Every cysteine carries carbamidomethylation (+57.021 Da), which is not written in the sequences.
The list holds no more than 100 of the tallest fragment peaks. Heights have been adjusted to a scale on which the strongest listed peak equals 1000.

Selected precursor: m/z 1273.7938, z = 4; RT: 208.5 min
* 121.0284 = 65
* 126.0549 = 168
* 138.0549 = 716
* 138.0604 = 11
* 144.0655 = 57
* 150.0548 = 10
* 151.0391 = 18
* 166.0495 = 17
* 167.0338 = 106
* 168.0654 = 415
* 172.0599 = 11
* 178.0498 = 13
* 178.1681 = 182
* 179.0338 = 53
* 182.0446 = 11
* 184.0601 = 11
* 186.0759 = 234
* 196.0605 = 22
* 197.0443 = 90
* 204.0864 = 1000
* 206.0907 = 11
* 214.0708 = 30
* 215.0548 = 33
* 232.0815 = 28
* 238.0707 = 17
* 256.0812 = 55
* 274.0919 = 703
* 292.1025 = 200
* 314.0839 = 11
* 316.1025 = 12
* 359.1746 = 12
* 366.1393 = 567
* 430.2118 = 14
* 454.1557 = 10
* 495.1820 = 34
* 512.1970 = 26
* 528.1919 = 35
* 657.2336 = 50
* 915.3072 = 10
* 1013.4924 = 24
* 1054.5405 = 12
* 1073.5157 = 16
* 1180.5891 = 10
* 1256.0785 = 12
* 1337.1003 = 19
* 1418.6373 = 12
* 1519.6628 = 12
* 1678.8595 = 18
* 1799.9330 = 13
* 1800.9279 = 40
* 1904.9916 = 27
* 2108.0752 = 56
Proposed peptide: unidentified

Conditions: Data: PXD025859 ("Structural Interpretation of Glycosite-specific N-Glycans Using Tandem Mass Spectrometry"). The sample: organism: Mus musculus; material: brain; treatment: untreated; extract: C18 desalting, MAX then HILIC glycopeptide enrichment. Proteolytic enzyme: trypsin. Peptides were fragmented with HCD and the spectra were recorded on Orbitrap Fusion Lumos.